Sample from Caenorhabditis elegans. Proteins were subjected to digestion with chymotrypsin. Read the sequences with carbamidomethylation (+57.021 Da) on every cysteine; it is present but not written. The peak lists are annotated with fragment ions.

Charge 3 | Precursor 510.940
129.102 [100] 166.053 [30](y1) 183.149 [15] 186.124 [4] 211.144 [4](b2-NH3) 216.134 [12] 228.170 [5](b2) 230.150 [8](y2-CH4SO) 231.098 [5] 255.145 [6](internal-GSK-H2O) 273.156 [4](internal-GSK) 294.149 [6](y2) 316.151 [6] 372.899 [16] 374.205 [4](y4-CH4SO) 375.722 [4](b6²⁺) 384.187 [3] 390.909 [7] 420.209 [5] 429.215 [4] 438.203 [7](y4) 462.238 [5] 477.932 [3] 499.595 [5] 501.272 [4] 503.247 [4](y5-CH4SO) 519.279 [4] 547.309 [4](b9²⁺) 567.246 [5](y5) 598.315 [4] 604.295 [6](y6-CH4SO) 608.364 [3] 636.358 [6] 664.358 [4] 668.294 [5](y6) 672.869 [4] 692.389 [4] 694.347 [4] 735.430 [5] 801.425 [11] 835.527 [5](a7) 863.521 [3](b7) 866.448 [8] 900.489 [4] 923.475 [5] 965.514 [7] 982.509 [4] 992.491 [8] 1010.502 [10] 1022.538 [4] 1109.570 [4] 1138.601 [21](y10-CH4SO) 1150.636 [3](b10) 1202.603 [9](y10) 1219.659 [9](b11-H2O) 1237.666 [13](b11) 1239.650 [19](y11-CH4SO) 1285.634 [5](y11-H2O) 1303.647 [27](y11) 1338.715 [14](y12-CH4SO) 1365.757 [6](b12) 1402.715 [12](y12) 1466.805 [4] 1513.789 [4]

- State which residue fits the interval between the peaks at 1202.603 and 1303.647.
  They sit 101.044 apart, and that matches threonine (T) (residue mass 101.048).

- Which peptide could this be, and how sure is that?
  KVTHRQITEGSKM[Oxidation]
P(correct): 99%

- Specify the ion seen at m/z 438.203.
  Peak m/z 438.203 -> y4: the last 4 residues (GSKM), charge 1+.

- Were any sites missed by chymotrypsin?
  Count: 0.

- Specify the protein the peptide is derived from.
  3-hydroxyisobutyryl-CoA hydrolase, mitochondrial (hach-1, Q19278), residues 307 to 319.